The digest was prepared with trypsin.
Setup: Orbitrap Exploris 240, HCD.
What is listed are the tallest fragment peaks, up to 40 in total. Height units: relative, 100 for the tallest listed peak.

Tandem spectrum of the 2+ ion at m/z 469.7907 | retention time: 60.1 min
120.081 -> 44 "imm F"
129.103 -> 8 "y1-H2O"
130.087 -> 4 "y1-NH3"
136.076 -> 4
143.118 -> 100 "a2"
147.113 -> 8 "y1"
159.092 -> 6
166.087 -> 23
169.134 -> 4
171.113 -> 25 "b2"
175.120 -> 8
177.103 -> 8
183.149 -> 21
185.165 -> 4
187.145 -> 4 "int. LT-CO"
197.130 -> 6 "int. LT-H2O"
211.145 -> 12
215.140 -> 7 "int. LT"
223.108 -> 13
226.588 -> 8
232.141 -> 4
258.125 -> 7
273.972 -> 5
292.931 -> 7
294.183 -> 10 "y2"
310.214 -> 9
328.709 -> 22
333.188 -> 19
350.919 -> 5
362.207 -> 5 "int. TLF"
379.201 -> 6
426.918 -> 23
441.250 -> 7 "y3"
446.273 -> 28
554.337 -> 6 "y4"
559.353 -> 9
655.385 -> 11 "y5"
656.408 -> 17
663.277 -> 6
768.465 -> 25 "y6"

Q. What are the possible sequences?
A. AVLTLFFK (confidence 99%)

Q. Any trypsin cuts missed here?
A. The peptide contains none.

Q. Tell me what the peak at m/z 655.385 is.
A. m/z 655.385: y5, the last 5 residues (TLFFK), charge 1+.

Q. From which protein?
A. Transcription termination factor MTERF5, chloroplastic (MTERF5, F4JVI3), residues 69 to 76 (shared; other genes: 3).